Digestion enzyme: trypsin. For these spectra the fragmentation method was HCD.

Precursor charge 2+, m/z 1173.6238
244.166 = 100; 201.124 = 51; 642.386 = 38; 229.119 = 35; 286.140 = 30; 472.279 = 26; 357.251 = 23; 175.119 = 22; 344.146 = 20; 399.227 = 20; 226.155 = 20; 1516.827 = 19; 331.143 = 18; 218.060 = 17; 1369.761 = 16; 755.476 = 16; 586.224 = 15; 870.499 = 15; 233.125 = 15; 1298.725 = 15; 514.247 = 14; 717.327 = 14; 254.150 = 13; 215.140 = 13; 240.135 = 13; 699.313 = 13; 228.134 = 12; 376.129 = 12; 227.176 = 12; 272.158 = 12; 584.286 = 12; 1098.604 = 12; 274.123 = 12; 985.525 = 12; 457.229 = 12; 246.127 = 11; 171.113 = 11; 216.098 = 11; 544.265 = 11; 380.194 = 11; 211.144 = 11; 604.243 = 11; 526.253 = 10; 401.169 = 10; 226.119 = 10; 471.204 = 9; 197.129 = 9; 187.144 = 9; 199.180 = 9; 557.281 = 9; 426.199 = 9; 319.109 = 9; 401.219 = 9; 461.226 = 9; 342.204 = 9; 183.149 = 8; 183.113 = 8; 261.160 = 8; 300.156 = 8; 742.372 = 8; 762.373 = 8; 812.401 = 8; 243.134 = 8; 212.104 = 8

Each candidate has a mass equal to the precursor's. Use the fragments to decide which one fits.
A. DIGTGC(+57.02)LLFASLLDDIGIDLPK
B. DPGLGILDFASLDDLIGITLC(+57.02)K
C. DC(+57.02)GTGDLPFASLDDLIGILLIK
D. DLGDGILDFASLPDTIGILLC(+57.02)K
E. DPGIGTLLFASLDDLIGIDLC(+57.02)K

Answer: A
b and y ions matched to peaks: 15 for A, 0 for B, 0 for C, 3 for D and 1 for E.

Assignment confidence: high, 90%
Fragment matches: y2 at 244.166 | y3 at 357.251 | y4 at 472.279 | y6 at 642.386 | y7 at 755.476 | y8 at 870.499 | y9 at 985.525 | y10 at 1098.604 | y12 at 1298.725 | y13 at 1369.761 | y14 at 1516.827 | b2 at 229.119 | b3 at 286.140 | b6 at 604.243 | b7 at 717.327 | y2-18 at 226.155 | b5-18 at 426.199 | b6-18 at 586.224 | b7-18 at 699.313 | b8-18 at 812.401 | a2 at 201.124 | internal IG at 171.113 | internal LP-28 at 183.149 | internal LL-28 at 199.180 | internal LP at 211.144 | internal GTG at 216.098 | internal GC(+57.02) at 218.060 | internal LL at 227.176 | internal C(+57.02)L-28 at 246.127 | internal LF at 261.160 | internal C(+57.02)L at 274.123 | internal TGC(+57.02) at 319.109 | internal GC(+57.02)L at 331.143 | internal LLD at 342.204 | internal LDD at 344.146 | internal GTGC(+57.02) at 376.129 | internal DIGI at 399.227 | internal DDIG at 401.169 | internal LLDD at 457.229